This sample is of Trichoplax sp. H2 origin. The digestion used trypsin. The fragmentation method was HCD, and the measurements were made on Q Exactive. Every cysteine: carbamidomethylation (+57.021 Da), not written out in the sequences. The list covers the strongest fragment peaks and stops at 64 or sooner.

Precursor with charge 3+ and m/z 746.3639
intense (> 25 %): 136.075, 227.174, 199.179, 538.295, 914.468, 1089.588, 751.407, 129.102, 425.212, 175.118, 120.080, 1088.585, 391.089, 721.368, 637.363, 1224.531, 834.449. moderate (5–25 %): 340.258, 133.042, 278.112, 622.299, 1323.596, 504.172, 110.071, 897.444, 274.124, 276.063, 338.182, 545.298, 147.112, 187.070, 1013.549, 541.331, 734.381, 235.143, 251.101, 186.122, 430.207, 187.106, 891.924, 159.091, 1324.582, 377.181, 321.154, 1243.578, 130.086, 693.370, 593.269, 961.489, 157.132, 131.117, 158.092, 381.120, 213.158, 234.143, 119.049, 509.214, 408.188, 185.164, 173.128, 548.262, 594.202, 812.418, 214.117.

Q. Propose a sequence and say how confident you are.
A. KYGCLVLCDDVYNVLSYR
Reliability: confident, 99%
Also possible: -

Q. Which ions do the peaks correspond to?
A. immonium C(cam) = 133.042, immonium Y = 136.075, y_1-NH3 = 158.092, y_1 = 175.118, int. LV-CO = 185.164, int. NV-CO = 186.122, int. LV = 213.158, int. NV = 214.117, int. SY = 251.101, int. CD = 276.063, int. YN = 278.112, y_2-NH3 = 321.154, y_2 = 338.182, int. VYN = 377.181, int. YGC = 381.120, int. CDD = 391.089, y_3-NH3 = 408.188, y_3 = 425.212, int. GCLV = 430.207, int. LCDD = 504.172, b_4 = 509.214, y_4 = 538.295, b_5 = 622.299, y_5 = 637.363, a_6 = 693.370, b_6 = 721.368, y_6-NH3 = 734.381, y_6 = 751.407, b_7 = 834.449, y_7-NH3 = 897.444, y_7 = 914.468, b_10 = 1224.531, y_10 = 1243.578, b_11 = 1323.596